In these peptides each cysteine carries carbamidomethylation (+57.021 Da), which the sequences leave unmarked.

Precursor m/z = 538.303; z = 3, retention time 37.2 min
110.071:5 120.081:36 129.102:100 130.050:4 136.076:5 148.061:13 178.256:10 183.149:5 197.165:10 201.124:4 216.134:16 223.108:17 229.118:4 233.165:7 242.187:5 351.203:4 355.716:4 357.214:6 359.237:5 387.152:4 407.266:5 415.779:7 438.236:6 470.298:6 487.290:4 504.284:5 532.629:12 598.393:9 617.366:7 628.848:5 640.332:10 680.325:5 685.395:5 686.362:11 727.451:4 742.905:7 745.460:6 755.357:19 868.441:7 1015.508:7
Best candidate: KIDLKFIDTTSKFG [0.99]
Monoisotopic mass: 1611.8872 Da
Matched intensity: 51%
Protein: Large ribosomal subunit protein uL3 (RPL3, P39023)
Species: Homo sapiens
Peak labels: y2+ +FG at 223.11 | y3+ +K at 351.20 | y4+ +S at 438.24 | y6+ +TT at 640.33 | y7+ +D at 755.36 | y8+ +I at 868.44 | y9+ +F at 1015.51 | y11++ +LK at 628.85 | y12++ +D at 686.36 | y13++ +I at 742.91 | b2+ +KI at 242.19 | b3+ +D at 357.21 | b4+ +L at 470.30 | b5+ +K at 598.39 | b6+ +F at 745.46 | b8++ +ID at 487.29 | b6-H2O+ at 727.45 | precursor-NH3+++ at 532.63 | internal-ID-CO at 201.12 | internal-SK at 216.13 | internal-ID at 229.12 | internal-DLKF at 504.28 | immonium F at 120.08

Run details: The analysed material came from Homo sapiens. Experimental condition: material: cell lysate affinity pull-down; extract: anti-HA pull-down. Proteins were subjected to digestion with Glu-C. MS2 spectra: HCD, acquired on Orbitrap Fusion Lumos.